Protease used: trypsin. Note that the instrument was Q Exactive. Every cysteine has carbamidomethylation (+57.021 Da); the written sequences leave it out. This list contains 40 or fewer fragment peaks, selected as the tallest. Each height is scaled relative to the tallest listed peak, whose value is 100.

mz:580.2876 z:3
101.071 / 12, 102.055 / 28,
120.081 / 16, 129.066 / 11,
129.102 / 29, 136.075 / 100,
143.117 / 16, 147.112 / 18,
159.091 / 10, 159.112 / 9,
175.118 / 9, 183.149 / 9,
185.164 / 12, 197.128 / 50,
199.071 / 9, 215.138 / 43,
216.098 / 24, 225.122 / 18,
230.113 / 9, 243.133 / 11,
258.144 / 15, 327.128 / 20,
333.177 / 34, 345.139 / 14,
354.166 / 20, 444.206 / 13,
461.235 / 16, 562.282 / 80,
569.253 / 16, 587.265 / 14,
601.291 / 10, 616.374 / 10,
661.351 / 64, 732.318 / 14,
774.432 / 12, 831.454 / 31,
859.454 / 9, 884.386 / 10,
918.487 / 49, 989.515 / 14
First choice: EIESQYASGLVTQGEK
Confidence: 99%
Theoretical neutral mass: 1737.8421 Da | Matched intensity: 79% | Backbone bonds with an ion: 11 of 15 | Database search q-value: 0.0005 | Observed mass: 1737.841 Da | Order taken from the database: E1-I2, E3-Q5, G14-E15
Identified fragments:
Imm-Q 101.07
a1 102.06
y1-H2O 129.10
Imm-Y 136.08
y1 147.11
a2 215.14
SQ internal 216.10
b2-H2O 225.12
TQ internal 230.11
b2 243.13
y2-H2O 258.14
ESQ-H2O internal 327.13
y3 333.18
ESQ internal 345.14
b3-H2O 354.17
y4-NH3 444.21
y4 461.24
y5 562.28
b5-H2O 569.25
b5 587.27
y6 661.35
b6-H2O 732.32
y7 774.43
y8 831.45
y9 918.49
y10 989.52